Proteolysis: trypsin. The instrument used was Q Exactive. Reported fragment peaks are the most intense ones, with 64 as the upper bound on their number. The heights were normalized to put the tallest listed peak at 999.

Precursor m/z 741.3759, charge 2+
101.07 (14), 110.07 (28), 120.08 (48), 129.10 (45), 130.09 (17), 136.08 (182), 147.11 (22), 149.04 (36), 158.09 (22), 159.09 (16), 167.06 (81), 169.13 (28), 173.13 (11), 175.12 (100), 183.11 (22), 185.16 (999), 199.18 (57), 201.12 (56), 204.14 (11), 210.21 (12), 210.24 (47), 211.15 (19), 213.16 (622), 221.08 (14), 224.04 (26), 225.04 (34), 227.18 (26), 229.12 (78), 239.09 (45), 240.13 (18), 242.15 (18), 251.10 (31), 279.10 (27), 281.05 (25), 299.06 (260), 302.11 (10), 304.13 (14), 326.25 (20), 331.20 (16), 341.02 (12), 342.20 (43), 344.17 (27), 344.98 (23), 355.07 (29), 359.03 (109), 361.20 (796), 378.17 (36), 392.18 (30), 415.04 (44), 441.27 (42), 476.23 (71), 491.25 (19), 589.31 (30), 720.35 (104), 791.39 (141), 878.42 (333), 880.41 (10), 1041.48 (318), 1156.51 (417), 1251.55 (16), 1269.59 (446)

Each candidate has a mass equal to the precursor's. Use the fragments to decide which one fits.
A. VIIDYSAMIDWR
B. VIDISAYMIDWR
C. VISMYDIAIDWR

Answer: A
A count of matched b and y ions gives 13 for A, 9 for B and 6 for C.

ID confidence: 99%
Peak labels:
immonium Y 136.08
y1-NH3 158.09
immonium W 159.09
y1 175.12
a2 185.16
int(II-CO) 199.18
int(ID-CO) 201.12
b2 213.16
int(II) 227.18
int(ID) 229.12
int(YS) 251.10
int(DY) 279.10
int(DW) 302.11
b3 326.25
int(IID) 342.20
y2-NH3 344.17
y2 361.20
int(IDY) 392.18
b4 441.27
y3 476.23
y4 589.31
y5 720.35
y6 791.39
y7 878.42
y8 1041.48
y9 1156.51
y10 1269.59